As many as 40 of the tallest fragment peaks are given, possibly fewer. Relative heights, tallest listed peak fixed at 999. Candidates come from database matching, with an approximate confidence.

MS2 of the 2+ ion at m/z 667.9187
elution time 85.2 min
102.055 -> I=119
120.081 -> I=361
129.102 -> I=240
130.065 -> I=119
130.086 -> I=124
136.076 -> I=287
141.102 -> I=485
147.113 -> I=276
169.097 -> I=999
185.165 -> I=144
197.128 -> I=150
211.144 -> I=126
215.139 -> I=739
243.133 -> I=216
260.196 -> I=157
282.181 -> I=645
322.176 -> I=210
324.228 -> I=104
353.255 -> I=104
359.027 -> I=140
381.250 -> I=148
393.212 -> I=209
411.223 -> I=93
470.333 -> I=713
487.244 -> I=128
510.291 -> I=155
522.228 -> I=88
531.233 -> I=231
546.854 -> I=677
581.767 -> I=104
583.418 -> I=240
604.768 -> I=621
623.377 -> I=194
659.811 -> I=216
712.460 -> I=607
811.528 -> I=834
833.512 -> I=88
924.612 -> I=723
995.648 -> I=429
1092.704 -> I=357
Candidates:
* ELPALVELPLIK: 99%
Monoisotopic mass: 1333.8221 Da
Protein match: NADP-dependent oxidoreductase domain-containing protein (A0A7M7G3Z9)
Residues: 248-259
Organism: Nasonia vitripennis
Measured neutral mass: 1333.823 Da
Matched peaks:
102.055 -> I=119 [a1]
120.081 -> I=361 [?]
129.102 -> I=240 [y1-H2O]
130.065 -> I=119 [?]
130.086 -> I=124 [y1-NH3]
136.076 -> I=287 [?]
141.102 -> I=485 [PA-CO internal]
147.113 -> I=276 [y1]
169.097 -> I=999 [PA internal]
185.165 -> I=144 [?]
197.128 -> I=150 [?]
211.144 -> I=126 [LP internal]
215.139 -> I=739 [a2]
243.133 -> I=216 [b2]
260.196 -> I=157 [y2]
282.181 -> I=645 [LPA internal]
322.176 -> I=210 [b3-H2O]
324.228 -> I=104 [LPL internal]
353.255 -> I=104 [?]
359.027 -> I=140 [?]
381.250 -> I=148 [PALV internal]
393.212 -> I=209 [b4-H2O]
411.223 -> I=93 [b4]
470.333 -> I=713 [y4]
487.244 -> I=128 [?]
510.291 -> I=155 [PALVE internal]
522.228 -> I=88 [?]
531.233 -> I=231 [?]
546.854 -> I=677 [y10²⁺]
581.767 -> I=104 [?]
583.418 -> I=240 [y5]
604.768 -> I=621 [?]
623.377 -> I=194 [b6]
659.811 -> I=216 [?]
712.460 -> I=607 [y6]
811.528 -> I=834 [y7]
833.512 -> I=88 [?]
924.612 -> I=723 [y8]
995.648 -> I=429 [y9]
1092.704 -> I=357 [y10]

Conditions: Biological source: Nasonia vitripennis. Enzyme used for proteolysis: trypsin. Data were collected on Q Exactive HF.